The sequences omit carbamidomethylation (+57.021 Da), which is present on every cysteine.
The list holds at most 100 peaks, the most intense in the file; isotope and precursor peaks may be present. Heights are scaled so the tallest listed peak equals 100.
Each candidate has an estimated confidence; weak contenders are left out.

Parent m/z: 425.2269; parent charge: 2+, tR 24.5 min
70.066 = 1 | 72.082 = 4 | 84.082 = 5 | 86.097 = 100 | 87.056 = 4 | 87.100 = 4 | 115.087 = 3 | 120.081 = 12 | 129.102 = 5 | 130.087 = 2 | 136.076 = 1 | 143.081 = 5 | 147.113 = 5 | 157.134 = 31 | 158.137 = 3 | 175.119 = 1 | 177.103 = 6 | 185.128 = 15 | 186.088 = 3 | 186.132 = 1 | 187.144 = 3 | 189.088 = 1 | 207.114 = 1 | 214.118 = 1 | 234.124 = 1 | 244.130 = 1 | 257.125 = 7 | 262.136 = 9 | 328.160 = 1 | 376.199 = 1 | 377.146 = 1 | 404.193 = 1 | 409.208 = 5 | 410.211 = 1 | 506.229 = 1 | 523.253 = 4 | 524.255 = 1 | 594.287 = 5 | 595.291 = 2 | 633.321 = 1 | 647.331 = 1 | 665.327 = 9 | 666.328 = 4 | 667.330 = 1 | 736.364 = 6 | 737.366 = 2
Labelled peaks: 147.113 y1 +K; 409.208 y3 +FD; 523.253 y4 +N; 594.287 y5 +A; 665.327 y6 +A; 736.364 y7 +A; 185.128 b2 +LA; 129.102 y1-H2O; 130.087 y1-NH3; 244.130 y2-H2O; 506.229 y4-NH3; 157.134 a2; 115.087 internal AA-CO; 143.081 internal AA; 186.088 internal AN; 214.118 internal AAA; 257.125 internal AAN; 328.160 internal AAAN; 377.146 internal NFD; 404.193 internal AANF; 84.082 imm(K-NH3); 86.097 imm(L/I); 87.056 imm(N); 120.081 imm(F); 87.100 imm(L/I) iso1; 158.137 a2 iso1; 186.132 b2 iso1; 410.211 y3 iso1; 524.255 y4 iso1; 595.291 y5 iso1; 666.328 y6 iso1; 667.330 y6 iso2; 737.366 y7 iso1
Sequence: LAAANFDK [near certain, 99%]
Modifications: none; Chemical formula: C38H60N10O12; Calculated mass: 848.4392 Da; Precursor mass error: +0.0 ppm; Source protein: Translation initiation factor (LMXM_17_1290, E9ARA1); Observed mass: 848.439 Da

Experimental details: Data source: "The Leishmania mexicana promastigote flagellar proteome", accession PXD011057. The specimen is from Leishmania mexicana MHOM/GT/2001/U1103. The sample: run type: fraction series; time: promastigote stage; material: deflagellated cell bodies; extract: detergent-soluble (1% octylglucoside supernatant); fraction: gel slice 3. Protease for the digest: trypsin. The peptides were measured on Q Exactive.